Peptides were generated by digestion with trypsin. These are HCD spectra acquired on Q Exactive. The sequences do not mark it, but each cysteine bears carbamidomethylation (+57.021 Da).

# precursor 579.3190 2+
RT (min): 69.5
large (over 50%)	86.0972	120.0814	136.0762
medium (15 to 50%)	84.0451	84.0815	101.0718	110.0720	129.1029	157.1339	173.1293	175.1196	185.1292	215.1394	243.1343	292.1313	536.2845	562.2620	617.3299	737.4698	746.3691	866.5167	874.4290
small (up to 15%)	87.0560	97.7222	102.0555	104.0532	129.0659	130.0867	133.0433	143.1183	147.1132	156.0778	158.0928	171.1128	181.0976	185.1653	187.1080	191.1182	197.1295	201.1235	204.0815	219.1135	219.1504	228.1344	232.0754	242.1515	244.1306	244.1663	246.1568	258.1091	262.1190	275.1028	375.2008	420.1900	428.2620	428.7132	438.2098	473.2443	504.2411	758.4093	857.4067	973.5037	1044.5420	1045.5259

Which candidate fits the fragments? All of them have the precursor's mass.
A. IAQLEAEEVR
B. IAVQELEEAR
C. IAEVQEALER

(B)
The number of matched b and y ions is 4 for A, 10 for B and 5 for C.

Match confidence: 0.99
Ion assignments:
175.1196,y1
246.1568,y2
375.2008,y3
504.2411,y4
617.3299,y5
746.3691,y6
874.4290,y7
973.5037,y8
1044.5420,y9
185.1292,b2
158.0928,y1-NH3
857.4067,y7-NH3
428.7132,y7-H2O^2+
157.1339,a2
84.0451,imm E-H2O
86.0972,imm L/I
101.0718,imm Q
102.0555,imm E